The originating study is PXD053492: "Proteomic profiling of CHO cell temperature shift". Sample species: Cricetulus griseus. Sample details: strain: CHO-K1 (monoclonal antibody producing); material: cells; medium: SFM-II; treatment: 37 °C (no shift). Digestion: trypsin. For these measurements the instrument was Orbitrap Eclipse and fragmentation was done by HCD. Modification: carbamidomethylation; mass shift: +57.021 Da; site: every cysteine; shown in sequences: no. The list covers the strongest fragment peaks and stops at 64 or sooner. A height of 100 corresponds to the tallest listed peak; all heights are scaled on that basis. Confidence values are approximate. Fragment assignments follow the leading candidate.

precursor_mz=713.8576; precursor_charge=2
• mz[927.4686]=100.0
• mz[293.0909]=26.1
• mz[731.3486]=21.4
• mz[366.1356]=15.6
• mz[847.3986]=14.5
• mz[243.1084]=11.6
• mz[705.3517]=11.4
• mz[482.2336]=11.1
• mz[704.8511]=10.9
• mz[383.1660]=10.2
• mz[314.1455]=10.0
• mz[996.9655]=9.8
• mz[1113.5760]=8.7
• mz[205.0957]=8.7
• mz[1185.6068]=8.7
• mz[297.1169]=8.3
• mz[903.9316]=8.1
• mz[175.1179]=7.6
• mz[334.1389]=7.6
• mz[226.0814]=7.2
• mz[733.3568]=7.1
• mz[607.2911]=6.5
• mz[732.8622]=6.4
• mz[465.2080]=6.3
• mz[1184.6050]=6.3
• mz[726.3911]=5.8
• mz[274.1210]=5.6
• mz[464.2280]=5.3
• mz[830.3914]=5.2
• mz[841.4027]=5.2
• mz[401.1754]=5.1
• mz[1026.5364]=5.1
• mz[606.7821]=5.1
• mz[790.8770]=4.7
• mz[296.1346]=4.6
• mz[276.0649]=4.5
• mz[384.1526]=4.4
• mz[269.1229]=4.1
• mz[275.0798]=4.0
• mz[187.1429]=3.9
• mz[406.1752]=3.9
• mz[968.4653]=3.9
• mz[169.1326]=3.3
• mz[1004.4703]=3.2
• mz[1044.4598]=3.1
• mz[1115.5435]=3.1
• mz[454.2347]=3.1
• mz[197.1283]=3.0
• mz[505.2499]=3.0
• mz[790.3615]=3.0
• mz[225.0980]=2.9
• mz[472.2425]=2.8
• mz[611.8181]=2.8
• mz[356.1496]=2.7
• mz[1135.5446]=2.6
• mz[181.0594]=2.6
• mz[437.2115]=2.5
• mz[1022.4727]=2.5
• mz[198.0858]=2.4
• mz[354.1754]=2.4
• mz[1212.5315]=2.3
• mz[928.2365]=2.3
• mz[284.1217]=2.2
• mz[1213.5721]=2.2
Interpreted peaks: 175.1179 [y(1)]; 505.2499 [y(4)]; 731.3486 [y(6)]; 927.4686 [y(8)]; 1026.5364 [y(9)]; 1113.5760 [y(10)]; 1184.6050 [y(11)]; 243.1084 [b(2)]; 314.1455 [b(3)]; 401.1754 [b(4)]; 225.0980 [b(2)-H2O]; 226.0814 [b(2)-NH3]; 296.1346 [b(3)-H2O]; 297.1169 [b(3)-NH3]; 383.1660 [b(4)-H2O]; 384.1526 [b(4)-NH3]; 482.2336 [b(5)-H2O]; 704.8511 [prec-H2O²⁺]; 705.3517 [prec-NH3²⁺]; 169.1326 [internal VP-CO]; 197.1283 [internal VP]; 274.1210 [internal LC]; 1185.6068 [y(11) isotope]
Putative IDs:
* QNASVPVPELCGR | confident
Modified residues: only the fixed ones | Theoretical neutral mass: 1425.7034 Da | Matched intensity: 55% | Backbone bonds with an ion: 7 of 12 | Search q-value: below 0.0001 | Observed mass: 1425.701 Da | Order taken from the database: Q1-N2, P6-V7, P8-E9, L10-G12